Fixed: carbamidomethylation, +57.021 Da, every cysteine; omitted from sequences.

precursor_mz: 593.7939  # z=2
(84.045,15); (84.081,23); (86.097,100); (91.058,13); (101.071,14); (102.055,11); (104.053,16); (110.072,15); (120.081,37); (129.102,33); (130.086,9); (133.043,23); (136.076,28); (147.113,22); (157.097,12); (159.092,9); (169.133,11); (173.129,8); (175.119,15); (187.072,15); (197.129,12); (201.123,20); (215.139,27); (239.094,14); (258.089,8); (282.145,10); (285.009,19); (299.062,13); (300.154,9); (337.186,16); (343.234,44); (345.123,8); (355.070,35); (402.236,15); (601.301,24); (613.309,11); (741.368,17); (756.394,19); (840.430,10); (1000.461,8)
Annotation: 86.097 immonium L/I | 343.234 y3 | 129.102 y1-H2O | 136.076 immonium Y | 84.081 immonium K-NH3 | 147.113 y1 | 756.394 y6 | 104.053 immonium M | 187.072 b2 | 84.045 immonium E-H2O | 102.055 a1 | 282.145 b3-H2O | 300.154 b3 | 130.086 y1-NH3
Candidate peptides:
1) EGLMYSYPVK (secure, 99%)
PTMs: none
Chemical formula: C55H83N11O16S
Cleavages seen: 5 of 9
Protein: Malate dehydrogenase (RRG08_027154, A0AAE1D625)

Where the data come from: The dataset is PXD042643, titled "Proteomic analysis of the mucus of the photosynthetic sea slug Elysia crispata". The sample was taken from Elysia crispata. Conditions of this sample: material: mucus; time: adult. Peptides were generated by digestion with trypsin. Instrument: Q Exactive; fragmentation: HCD.